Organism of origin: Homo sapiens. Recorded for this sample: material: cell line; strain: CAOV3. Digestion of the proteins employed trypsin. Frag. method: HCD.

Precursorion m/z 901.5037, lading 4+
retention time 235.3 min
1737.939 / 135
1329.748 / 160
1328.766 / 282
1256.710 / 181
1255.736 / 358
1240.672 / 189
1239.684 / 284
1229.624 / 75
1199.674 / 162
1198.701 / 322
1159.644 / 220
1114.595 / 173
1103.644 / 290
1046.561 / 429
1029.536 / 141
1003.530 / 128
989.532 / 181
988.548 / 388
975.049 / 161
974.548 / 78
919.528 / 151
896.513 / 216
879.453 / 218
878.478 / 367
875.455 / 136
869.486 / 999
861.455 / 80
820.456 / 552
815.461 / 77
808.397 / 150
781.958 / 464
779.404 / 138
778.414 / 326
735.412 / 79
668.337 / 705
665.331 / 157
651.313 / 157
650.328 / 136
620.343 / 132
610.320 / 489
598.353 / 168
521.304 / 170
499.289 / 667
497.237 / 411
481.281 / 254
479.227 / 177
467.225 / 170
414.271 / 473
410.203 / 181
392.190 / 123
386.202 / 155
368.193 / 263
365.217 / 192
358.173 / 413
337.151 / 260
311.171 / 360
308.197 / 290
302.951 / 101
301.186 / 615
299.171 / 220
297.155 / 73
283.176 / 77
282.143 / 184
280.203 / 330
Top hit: TQQPNVPIPAPPSSQLPIPPSQPAQLALHVPTPGK, 90%
Elemental formula: C164H264N44O47 | Mass error: +6.6 ppm | Share of listed intensity explained: 52% | Cleavages seen: 13 of 34 | Source protein: E1A-binding protein p400 (EP400, Q96L91) | Residues: 632-666 | Protein's organism: Homo sapiens | Measured neutral mass: 3601.986 Da | Order not shown by the fragments: T1-Q3, P4-V6, P7-I8, P9-A10, S13-L16, P17-I18, P19-Q22, P23-L26, A27-L28, P31-T32, P33-K35
What each peak is: 869.49 is y17++, 668.34 is b6, 499.29 is y5, 301.19 is y3, 610.32 is int(PPSSQL), 1046.56 is b10, 358.17 is b3, 497.24 is int(PPSSQ), 878.48 is b8, 311.17 is int(PNV), 308.20 is int(PIP), 1328.77 is y13, 481.28 is y5-H2O, 1240.67 is b12, 282.14 is int(PPS), 410.20 is int(PPSQ), 521.30 is int(PNVPI), 598.35 is y6, 975.05 is y19++ 13C, 651.31 is b6-NH3, 919.53 is y9, 1029.54 is b10-NH3, 650.33 is b6-H2O, 1737.94 is y17, 620.34 is int(PIPPSQ), 861.46 is b8-NH3, 735.41 is y7, 974.55 is y19++, 283.18 is y3-H2O, 297.16 is int(QPA)